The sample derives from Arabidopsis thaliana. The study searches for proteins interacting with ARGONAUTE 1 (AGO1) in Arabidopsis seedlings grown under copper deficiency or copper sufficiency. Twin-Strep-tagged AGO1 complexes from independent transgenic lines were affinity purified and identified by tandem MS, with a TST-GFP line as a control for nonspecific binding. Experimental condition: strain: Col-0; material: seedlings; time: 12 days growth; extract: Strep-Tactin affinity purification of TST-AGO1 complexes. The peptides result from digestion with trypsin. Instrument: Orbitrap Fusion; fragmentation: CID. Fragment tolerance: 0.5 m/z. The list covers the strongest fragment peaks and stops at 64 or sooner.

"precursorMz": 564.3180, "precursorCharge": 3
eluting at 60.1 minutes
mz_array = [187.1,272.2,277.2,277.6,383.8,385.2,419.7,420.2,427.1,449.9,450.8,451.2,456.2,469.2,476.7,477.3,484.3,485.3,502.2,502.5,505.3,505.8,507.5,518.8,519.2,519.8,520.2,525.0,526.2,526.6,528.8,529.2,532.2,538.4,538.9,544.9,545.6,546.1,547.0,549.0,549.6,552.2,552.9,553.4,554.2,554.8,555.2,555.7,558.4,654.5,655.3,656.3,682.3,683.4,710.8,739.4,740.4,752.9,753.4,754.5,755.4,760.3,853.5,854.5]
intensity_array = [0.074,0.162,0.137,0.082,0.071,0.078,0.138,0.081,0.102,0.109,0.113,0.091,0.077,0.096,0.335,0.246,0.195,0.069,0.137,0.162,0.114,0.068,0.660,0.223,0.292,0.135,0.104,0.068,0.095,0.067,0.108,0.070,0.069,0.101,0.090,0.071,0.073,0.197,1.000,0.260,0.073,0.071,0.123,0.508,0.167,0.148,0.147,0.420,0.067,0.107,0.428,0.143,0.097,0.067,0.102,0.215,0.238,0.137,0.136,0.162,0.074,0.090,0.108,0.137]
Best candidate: VSPELEVVVGEPALPR [0.99]
Molecular formula: C76H127N19O24
Theoretical neutral mass: 1689.9301 Da
Precursor error: +1.2 ppm
Explained intensity: 33%
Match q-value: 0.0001
Precursor neutral mass: 1689.932 Da
Order taken from the database: V1-S2, P3-L5, A13-L14, P15-R16
Identified fragments: 187.1 b2; 272.2 y2; 277.2 y5^2; 419.7 y8^2; 456.2 y4; 469.2 y9^2; 476.7 b9^2; 505.3 b10^2; 518.8 y10^2; 526.2 b5; 553.4 y5; 558.4 precursor-18^3; 655.3 b6; 656.3 b6+i; 682.3 y6; 739.4 y7; 752.9 y14^2; 754.5 b7; 755.4 b7+i; 853.5 b8